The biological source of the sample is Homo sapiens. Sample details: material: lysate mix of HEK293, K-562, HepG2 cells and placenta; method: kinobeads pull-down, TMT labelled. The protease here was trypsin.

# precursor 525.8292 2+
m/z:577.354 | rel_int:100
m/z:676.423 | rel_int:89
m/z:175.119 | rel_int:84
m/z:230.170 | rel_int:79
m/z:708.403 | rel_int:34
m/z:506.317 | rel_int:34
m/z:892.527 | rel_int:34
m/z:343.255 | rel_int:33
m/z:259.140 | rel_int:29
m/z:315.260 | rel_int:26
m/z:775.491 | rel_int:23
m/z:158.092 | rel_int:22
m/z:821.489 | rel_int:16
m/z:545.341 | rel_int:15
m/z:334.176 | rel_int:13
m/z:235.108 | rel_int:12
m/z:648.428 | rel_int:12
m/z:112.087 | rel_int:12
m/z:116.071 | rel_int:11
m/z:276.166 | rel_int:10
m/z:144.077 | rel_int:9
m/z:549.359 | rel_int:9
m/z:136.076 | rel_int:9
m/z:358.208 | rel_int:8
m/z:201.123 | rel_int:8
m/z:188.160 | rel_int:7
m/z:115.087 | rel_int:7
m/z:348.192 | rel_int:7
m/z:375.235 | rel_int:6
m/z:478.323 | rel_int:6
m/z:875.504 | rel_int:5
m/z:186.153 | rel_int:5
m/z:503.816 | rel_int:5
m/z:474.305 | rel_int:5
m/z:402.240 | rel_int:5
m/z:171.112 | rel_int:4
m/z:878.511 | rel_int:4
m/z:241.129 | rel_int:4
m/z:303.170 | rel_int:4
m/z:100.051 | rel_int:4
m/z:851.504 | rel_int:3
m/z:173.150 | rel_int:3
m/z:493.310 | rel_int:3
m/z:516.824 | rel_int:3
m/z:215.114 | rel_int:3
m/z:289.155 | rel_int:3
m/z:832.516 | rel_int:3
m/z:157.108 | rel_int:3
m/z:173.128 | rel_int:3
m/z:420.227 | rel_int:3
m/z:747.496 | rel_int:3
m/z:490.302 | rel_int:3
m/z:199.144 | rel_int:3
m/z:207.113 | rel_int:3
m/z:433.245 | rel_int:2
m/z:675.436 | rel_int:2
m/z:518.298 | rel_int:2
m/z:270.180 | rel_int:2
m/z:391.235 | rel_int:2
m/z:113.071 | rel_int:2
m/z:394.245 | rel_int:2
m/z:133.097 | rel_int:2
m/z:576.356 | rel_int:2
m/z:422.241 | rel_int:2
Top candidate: (tmt)-LYAVVTR - 98%
Modifications: a TMT 6/10/11-plex tag on the N-terminus
Molecular formula: C46[13C]4H84N11[15N]O12
Mass error: +0.2 ppm
Protein match: Tyrosine-protein kinase Lyn (LYN, P07948)
Position in protein: 305-311
Species: Homo sapiens
Annotated peaks: 175.119 = y1 | 276.166 = y2 | 375.235 = y3 | 474.305 = y4 | 545.341 = y5 | 708.403 = y6 | 343.255 = b1 | 506.317 = b2 | 577.354 = b3 | 676.423 = b4 | 775.491 = b5 | 157.108 = y1-H2O | 158.092 = y1-NH3 | 259.140 = y2-NH3 | 358.208 = y3-NH3 | 315.260 = a1 | 478.323 = a2 | 549.359 = a3 | 648.428 = a4 | 747.496 = a5 | 516.824 = p-H2O(2+) | 171.112 = int AV | 173.128 = int VT-CO | 199.144 = int VV | 201.123 = int VT | 207.113 = int YA-CO | 235.108 = int YA | 270.180 = int AVV | 334.176 = int YAV | 433.245 = int YAVV | 112.087 = imm R-NH3 | 136.076 = imm Y | 230.170 = intact tag